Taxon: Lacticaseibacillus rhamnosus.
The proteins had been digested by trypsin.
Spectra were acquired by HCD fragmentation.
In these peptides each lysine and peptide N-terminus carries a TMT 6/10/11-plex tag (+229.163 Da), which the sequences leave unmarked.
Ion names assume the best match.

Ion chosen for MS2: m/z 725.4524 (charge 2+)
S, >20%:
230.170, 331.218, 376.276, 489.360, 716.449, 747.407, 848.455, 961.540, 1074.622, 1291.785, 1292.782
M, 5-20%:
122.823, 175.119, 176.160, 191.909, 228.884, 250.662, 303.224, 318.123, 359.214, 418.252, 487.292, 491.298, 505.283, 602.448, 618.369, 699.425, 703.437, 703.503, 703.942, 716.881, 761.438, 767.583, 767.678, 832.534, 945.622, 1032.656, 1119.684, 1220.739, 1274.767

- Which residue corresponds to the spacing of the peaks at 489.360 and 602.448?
  Gap of 113.088 observed, consistent with residue mass 113.084 for leucine or isoleucine (L/I).

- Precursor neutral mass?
  M = (m/z − 1.00728) × 2 = 1448.890 Da.

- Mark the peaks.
  376.276 y1, 489.360 y2, 602.448 y3, 703.503 y4, 832.534 y5, 945.622 y6, 1032.656 y7, 1119.684 y8, 331.218 b1, 418.252 b2, 505.283 b3, 618.369 b4, 747.407 b5, 848.455 b6, 961.540 b7, 1074.622 b8, 303.224 a1, 716.449 p-H2O^2+, 230.170 cleaved tag

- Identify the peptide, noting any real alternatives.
  TSSLETLLK, 99%

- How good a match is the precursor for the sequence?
  Calculated m/z 725.4501 implies an error of +3.2 ppm.

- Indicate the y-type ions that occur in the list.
  y1, y2, y3, y4, y5, y6, y7 and y8.

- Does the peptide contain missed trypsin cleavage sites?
  Zero missed sites.

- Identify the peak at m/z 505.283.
  The annotation at m/z 505.283 is b3, which stands for the first 3 residues (TSS), charge 1+.